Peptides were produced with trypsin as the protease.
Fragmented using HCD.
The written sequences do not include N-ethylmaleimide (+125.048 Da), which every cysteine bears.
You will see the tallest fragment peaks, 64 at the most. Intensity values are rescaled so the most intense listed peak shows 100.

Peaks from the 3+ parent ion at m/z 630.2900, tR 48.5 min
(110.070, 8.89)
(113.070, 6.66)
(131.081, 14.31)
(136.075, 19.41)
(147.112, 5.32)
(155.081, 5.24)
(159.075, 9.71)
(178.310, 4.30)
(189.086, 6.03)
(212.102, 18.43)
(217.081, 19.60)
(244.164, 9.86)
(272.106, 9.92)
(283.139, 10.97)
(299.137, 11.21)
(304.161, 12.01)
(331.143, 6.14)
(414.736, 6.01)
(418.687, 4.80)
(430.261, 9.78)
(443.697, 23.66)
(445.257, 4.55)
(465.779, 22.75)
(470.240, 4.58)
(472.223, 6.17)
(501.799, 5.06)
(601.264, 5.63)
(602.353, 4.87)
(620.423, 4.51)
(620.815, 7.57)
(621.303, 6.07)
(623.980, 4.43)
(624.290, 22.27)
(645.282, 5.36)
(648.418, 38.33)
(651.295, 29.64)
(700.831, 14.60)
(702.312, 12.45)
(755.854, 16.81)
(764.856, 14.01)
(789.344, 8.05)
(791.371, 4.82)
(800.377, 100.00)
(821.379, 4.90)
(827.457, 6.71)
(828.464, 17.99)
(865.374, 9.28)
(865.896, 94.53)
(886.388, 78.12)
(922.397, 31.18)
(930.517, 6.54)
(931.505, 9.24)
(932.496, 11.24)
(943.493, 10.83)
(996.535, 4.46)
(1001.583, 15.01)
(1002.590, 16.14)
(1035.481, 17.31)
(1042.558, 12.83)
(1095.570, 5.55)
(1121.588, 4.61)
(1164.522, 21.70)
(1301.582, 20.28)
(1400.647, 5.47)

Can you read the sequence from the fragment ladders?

Taking the precursor at m/z 630.2900 with its charge of 3+, we get a neutral mass of 1887.848 Da.

Start at 19.018 (water plus a proton) and follow the y series from the C-terminus:
y1 147.112: +128.094 = K
y2 244.164: +97.052 = P
y3 472.223: +228.059 = C(+125.05)
y4 601.264: +129.041 = E
y5 702.312: +101.048 = T
y6 865.374: +163.062 = Y
y7 922.397: +57.023 = G
y8 1035.481: +113.084 = L/I
y9 1164.522: +129.041 = E
y10 1301.582: +137.060 = H
y11 1400.647: +99.065 = V
Spacing between the final y ion and MH+: 488.21 = residues left unassigned

Together the steps give [488.21]VHELGYTECPK, with each open stretch written as its mass. Mass does not tell L from I, so L stands for either.

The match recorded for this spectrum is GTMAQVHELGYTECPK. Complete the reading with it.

GTMAQ weighs 488.205, for the gap of 488.21.
The whole peptide comes to 1887.850 Da, against 1887.848 measured.

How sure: very high
Explained peaks:
m/z 110.070: imm H
m/z 131.081: a2
m/z 136.075: imm Y
m/z 147.112: y1
m/z 159.075: b2
m/z 244.164: y2
m/z 272.106: b3-H2O
m/z 331.143: internal MAQ
m/z 418.687: b8-H2O²⁺
m/z 472.223: y3
m/z 601.264: y4
m/z 624.290: prec-H2O³⁺
m/z 651.295: y10²⁺
m/z 700.831: y11²⁺
m/z 702.312: y5
m/z 755.854: y12-H2O²⁺
m/z 764.856: y12²⁺
m/z 791.371: y13-H2O²⁺
m/z 800.377: y13²⁺
m/z 865.374: y6
m/z 865.896: y14²⁺
m/z 922.397: y7
m/z 1035.481: y8
m/z 1164.522: y9
m/z 1301.582: y10
m/z 1400.647: y11